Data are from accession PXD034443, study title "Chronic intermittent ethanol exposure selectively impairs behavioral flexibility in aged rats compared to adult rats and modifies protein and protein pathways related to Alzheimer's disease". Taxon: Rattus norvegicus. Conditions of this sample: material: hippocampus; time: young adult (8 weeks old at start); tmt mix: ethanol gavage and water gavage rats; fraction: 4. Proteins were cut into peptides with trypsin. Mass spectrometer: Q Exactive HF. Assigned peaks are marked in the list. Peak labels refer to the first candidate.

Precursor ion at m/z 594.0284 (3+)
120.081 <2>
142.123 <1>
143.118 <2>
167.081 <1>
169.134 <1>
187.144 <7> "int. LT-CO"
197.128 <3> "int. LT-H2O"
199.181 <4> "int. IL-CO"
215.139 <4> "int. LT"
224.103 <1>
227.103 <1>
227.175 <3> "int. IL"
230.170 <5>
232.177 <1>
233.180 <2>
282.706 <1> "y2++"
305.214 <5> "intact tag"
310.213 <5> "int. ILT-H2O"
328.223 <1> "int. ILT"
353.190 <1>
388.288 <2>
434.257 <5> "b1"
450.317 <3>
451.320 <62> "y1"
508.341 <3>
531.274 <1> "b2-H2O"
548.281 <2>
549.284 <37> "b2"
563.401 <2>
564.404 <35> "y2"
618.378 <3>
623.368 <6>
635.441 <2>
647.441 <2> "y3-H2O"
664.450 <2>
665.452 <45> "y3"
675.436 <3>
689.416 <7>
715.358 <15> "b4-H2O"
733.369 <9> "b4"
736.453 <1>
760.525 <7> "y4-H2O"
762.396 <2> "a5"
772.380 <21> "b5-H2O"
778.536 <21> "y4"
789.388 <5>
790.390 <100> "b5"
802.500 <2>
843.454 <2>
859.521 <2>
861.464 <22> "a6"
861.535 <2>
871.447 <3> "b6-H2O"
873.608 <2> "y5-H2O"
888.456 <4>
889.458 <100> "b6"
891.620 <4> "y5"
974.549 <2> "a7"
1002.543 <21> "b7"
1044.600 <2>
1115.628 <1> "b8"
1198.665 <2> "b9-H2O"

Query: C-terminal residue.
K, lysine.

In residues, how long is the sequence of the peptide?
It has 11 residues.

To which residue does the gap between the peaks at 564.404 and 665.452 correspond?
The observed gap, 101.048, agrees with the residue mass of threonine (T), 101.048.

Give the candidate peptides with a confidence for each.
[+304.2071]-EDPSGVILTLK[+304.2071] - very strong, 99%
Apparently also in the isolation window: [+304.2071]-VVDALGNAIDGK[+304.2071] (3+), giving 508.341 -> y2 | 618.378 -> b3 | 623.368 -> y3 | 689.416 -> b4 | 736.453 -> y4 | 802.500 -> b5 | 859.521 -> b6 | 1044.600 -> b8